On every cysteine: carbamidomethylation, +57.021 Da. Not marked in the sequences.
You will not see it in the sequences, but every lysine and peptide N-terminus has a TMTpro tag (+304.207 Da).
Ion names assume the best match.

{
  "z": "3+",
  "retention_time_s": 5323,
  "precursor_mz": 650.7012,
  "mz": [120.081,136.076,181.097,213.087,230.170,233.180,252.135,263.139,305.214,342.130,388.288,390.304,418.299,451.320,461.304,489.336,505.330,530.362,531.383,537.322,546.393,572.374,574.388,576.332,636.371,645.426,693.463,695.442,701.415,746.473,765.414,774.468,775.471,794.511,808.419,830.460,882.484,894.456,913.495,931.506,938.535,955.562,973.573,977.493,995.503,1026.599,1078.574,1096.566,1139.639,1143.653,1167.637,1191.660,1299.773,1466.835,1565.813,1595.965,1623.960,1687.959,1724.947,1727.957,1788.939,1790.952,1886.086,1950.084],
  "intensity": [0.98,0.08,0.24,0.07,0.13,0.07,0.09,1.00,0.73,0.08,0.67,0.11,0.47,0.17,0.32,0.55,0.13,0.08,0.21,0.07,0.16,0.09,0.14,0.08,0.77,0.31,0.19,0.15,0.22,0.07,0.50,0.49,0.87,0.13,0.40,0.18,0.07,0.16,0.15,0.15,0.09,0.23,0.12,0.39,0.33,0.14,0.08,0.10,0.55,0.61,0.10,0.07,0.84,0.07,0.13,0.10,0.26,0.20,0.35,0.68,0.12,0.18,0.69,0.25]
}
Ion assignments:
* 263.139 = y2
* 120.081 = Imm-F
* 636.371 = b3
* 305.214 = intact tag
* 489.336 = b2
* 765.414 = b4
* 418.299 = b1
* 977.493 = b6-H2O
* 995.503 = b6
* 1623.960 = b9-CH4SO
* 1950.084 = precursor
* 701.415 = b4-CH4SO
* 1687.959 = b9
* 693.463 = int. FLK
* 830.460 = b5-CH4SO
* 894.456 = b5
* 695.442 = y3
* 931.506 = b6-CH4SO
* 794.511 = int. TFLK
* 390.304 = a1
* 572.374 = b3-CH4SO
* 1078.574 = b7-CH4SO
* 1191.660 = b8-CH4SO
Match: LAM[Oxidation]EETFLKPF (0.99)
Precursor neutral mass: 1949.082 Da
Termini: one end was not made by the enzyme

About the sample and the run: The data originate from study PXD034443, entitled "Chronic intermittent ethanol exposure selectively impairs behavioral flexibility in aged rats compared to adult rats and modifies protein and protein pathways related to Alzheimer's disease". Sample species: Rattus norvegicus. Sample conditions: material: hippocampus; time: aged (70 weeks old at start); tmt mix: ethanol gavage and water gavage rats; fraction: 7. For digestion, trypsin was used. For these measurements the instrument was Q Exactive HF.